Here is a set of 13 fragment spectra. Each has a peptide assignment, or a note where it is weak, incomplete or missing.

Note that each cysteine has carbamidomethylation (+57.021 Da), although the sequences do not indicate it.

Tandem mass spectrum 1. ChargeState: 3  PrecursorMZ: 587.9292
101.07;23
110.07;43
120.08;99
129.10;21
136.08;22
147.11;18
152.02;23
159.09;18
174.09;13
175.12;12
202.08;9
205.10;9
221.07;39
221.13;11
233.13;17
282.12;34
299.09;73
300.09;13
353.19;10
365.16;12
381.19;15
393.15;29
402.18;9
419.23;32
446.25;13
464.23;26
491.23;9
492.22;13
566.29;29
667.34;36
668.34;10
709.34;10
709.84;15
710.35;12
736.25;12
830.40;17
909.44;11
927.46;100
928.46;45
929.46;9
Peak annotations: no ion series assigned
Putative peptide: none found

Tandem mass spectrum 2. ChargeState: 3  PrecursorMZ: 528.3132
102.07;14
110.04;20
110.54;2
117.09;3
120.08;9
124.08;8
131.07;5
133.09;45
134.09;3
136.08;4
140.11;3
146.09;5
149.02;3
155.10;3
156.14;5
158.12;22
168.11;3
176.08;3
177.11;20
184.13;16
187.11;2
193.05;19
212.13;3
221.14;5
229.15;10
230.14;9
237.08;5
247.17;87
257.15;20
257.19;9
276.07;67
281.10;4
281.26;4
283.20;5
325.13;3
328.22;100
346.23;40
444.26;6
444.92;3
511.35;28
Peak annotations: no ion series assigned
Putative peptide: unidentified

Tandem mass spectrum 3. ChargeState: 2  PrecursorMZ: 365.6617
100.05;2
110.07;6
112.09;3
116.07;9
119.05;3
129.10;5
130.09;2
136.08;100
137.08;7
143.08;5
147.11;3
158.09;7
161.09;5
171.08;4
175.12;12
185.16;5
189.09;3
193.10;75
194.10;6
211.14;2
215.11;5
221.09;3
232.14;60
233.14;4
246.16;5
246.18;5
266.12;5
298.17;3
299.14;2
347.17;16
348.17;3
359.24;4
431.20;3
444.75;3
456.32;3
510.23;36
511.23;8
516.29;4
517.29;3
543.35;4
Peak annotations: no ion series assigned
Putative peptide: no reliable match

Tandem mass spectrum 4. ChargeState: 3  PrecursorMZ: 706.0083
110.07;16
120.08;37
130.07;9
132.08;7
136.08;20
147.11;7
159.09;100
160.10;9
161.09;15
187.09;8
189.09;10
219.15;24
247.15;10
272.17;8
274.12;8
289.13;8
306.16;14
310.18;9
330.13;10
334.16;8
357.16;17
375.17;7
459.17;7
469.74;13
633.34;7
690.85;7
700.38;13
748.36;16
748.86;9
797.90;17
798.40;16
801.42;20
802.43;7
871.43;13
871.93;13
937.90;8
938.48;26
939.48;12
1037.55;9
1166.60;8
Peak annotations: no ion series assigned
Putative peptide: no confident match

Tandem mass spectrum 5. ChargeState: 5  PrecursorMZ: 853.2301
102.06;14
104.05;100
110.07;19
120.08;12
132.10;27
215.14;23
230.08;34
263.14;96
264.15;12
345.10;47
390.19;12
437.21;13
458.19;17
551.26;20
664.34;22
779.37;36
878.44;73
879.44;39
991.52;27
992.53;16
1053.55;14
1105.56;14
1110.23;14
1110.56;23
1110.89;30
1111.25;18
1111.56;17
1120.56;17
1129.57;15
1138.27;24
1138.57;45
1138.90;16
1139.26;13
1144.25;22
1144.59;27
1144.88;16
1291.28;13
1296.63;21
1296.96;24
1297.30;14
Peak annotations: no ion series assigned
Putative peptide: no confident match

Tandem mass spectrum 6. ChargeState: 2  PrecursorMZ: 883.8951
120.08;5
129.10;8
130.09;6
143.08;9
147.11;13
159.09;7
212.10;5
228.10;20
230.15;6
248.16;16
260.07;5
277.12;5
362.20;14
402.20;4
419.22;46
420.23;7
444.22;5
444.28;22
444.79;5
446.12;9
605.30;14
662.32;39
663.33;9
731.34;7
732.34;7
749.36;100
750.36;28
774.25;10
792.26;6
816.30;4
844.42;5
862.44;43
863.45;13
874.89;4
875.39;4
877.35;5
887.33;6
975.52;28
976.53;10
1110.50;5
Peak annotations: no ion series assigned
Putative peptide: unidentified

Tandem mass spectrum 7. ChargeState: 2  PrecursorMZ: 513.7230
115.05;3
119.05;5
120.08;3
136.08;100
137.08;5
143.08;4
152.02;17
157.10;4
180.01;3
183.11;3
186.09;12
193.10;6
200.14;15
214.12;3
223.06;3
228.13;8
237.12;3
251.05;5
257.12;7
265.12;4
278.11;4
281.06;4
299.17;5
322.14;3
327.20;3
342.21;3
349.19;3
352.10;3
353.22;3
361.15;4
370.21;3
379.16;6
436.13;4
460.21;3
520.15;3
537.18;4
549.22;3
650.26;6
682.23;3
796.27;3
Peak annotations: no ion series assigned
Putative peptide: none found

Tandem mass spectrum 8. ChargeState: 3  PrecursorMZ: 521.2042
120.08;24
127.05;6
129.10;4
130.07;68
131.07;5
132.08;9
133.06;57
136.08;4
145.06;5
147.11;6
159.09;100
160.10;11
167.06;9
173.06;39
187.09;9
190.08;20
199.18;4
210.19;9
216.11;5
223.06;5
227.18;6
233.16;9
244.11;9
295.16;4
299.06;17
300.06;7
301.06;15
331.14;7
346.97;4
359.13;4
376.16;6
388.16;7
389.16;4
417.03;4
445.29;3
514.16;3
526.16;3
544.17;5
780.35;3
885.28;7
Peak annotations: no ion series assigned
Putative peptide: no reliable match

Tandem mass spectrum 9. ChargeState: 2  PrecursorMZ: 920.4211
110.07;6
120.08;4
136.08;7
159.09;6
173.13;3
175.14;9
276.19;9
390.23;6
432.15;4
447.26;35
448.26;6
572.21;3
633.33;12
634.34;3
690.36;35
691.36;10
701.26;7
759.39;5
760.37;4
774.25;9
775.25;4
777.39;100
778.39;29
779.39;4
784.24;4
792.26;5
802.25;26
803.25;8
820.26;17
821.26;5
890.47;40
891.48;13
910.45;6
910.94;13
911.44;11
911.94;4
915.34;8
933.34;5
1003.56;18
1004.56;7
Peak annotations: no ion series assigned
Putative peptide: not identified

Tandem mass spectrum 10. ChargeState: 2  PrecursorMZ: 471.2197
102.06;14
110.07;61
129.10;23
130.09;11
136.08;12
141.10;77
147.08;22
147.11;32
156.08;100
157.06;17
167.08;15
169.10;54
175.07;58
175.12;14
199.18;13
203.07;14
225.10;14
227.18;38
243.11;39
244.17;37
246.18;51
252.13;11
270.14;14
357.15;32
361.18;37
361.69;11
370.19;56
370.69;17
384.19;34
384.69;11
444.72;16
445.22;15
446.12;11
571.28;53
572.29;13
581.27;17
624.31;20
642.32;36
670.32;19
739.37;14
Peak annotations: 147.11 is y1, 571.28 is y5, 203.07 is b2, 129.10 is y1-H2O, 175.07 is a2, 572.29 is y5 iso1
Putative peptide: AMS[+79.9663]VLDPK as its M+1 isotope 0.99
Molecular formula: C37H66N9O15PS

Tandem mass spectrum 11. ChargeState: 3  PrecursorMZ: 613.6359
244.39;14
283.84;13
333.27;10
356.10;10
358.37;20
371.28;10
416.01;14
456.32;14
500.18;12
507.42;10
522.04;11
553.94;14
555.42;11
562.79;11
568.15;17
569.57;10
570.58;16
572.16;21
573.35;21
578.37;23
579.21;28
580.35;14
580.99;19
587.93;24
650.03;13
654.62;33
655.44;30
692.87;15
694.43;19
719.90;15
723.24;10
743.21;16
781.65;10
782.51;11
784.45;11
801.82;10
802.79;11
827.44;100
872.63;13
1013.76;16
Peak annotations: 356.10 is y2, 456.32 is y7++, 507.42 is b8++, 371.28 is y3-H3PO4, 579.21 is b10-H3PO4++
Putative peptide: RST[+79.9663]LWTTSKNIIT[+79.9663]R as its M+2 isotope 0.35 or RS[+79.9663]TLWTTSKNIIT[+79.9663]R as its M+2 isotope 0.30 or RSTLWT[+79.9663]TSKNIIT[+79.9663]R as its M+2 isotope 0.15 or RSTLWTT[+79.9663]SKNIIT[+79.9663]R as its M+2 isotope 0.10

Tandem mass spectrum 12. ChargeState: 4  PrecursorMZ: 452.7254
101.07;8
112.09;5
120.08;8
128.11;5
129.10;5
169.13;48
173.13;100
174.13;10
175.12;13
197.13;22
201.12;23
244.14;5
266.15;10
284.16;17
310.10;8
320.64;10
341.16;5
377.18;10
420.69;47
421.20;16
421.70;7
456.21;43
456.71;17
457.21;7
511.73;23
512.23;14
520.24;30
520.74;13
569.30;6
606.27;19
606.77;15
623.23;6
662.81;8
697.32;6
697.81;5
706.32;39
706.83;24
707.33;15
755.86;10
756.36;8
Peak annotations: no ion series assigned
Putative peptide: not identified

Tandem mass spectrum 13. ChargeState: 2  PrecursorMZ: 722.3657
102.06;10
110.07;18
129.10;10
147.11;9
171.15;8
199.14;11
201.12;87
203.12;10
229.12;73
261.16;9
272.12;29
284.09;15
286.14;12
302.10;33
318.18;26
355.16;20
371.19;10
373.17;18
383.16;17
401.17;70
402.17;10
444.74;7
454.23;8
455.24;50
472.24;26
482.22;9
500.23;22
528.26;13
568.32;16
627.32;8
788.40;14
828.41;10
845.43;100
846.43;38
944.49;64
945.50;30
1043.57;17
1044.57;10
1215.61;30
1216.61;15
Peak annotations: 272.12 is y2, 401.17 is y3, 944.49 is y7, 1043.57 is y8, 284.09 is b3-NH3, 383.16 is b4-NH3, 482.22 is b5-NH3, 110.07 is immonium H, 402.17 is y3 iso1
Putative peptide: KGDVVT[+79.9663]HPKEPR as its M+1 isotope 0.98
Molecular formula: C59H100N19O21P

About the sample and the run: Biological source: Oryza sativa. What were the spectra measured on? LTQ Orbitrap Velos. Expect fragment mass errors of up to 0.5 m/z.